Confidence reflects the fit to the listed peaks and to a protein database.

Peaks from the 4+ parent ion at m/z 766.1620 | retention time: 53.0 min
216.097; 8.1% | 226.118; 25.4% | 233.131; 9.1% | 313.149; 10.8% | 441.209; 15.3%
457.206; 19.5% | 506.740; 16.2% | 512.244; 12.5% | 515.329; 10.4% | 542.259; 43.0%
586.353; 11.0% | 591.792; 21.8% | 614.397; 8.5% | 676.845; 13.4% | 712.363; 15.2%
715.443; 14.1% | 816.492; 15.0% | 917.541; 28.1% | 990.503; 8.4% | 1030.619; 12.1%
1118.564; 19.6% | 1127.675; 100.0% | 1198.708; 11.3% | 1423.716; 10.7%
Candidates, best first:
1. M[Oxidation]IKEEHEVAVLGAPQSQAPLTTTVINIR (prob. 95%)
PTMs: oxidation on M1; Molecular formula: C133H225N37O43S; Precursor mass error: -2.9 ppm; Matched intensity: 92%; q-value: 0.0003; Observed mass: 3060.619 Da
Marked peaks:
m/z 216.097: int(QS)
m/z 226.118: int(PQ)
m/z 233.131: a(2)
m/z 313.149: int(PQS)
m/z 441.209: int(PQSQ)
m/z 457.206: b(7)^2+
m/z 506.740: b(8)^2+
m/z 512.244: int(PQSQA)
m/z 515.329: y(4)
m/z 542.259: b(9)^2+
m/z 591.792: b(10)^2+
m/z 614.397: y(5)
m/z 676.845: b(12)^2+
m/z 712.363: b(13)^2+
m/z 715.443: y(6)
m/z 816.492: y(7)
m/z 917.541: y(8)
m/z 1030.619: y(9)
m/z 1127.675: y(10)
m/z 1198.708: y(11)
m/z 1423.716: b(13)

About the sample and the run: The sample under study is from Bos taurus. The sample: strain: TBL20 (BL20 infected with Theileria annulata Hissar); material: extracellular vesicles from culture supernatant; treatment: Theileria annulata infection; time: 12 hours conditioning; medium: RPMI with 20% EV-depleted fetal calf serum; extract: ultracentrifugation EV pellet, tryptic digest. Protein cleavage by trypsin. For these measurements the instrument was Q Exactive.